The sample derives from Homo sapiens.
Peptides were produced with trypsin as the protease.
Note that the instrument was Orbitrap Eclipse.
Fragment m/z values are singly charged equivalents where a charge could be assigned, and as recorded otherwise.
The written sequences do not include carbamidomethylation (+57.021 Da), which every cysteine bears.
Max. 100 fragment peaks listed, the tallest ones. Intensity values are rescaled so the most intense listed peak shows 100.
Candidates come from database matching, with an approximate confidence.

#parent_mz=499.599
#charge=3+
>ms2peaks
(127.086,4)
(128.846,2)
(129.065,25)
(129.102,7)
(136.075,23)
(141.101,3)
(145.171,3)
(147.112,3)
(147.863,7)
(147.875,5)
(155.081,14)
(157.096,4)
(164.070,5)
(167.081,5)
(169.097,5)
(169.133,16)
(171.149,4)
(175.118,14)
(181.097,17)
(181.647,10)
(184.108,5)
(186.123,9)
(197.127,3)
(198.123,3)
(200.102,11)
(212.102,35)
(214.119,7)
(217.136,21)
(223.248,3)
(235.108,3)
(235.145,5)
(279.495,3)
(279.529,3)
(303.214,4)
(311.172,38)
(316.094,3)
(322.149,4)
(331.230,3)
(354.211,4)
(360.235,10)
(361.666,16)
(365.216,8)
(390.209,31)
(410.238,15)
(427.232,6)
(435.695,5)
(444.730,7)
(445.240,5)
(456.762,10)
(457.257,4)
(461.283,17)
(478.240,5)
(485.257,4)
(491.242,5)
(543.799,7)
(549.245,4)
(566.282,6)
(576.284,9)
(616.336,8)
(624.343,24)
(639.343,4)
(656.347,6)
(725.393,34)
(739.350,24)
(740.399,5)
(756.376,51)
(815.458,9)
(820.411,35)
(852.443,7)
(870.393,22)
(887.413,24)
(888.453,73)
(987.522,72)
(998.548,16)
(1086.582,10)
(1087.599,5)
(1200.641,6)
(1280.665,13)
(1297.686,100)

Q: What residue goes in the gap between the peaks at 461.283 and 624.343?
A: The observed gap, 163.060, agrees with the residue mass of tyrosine (Y), 163.063.

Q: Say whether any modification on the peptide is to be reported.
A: No reportable modification.

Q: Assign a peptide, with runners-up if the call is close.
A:
1) GAAPNVVYTYTGKR (99%)

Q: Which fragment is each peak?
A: {"175.118": "y_1", "303.214": "y_2", "360.235": "y_3", "461.283": "y_4", "624.343": "y_5", "725.393": "y_6", "888.453": "y_7", "444.730": "y_7++", "987.522": "y_8", "1086.582": "y_9", "543.799": "y_9++", "1200.641": "y_10", "1297.686": "y_11", "129.065": "b_2", "200.102": "b_3", "485.257": "y_8-H2O++", "1280.665": "y_11-NH3", "141.101": "internal AP-CO", "169.097": "internal AP", "184.108": "internal PN-CO", "186.123": "internal GK", "212.102": "internal PN", "214.119": "internal NV", "311.172": "internal PNV", "410.238": "internal PNVV", "136.075": "imm Y"}

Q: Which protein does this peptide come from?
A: Cleavage and polyadenylation specificity factor subunit 6 (CPSF6, Q16630), residues 67 to 80.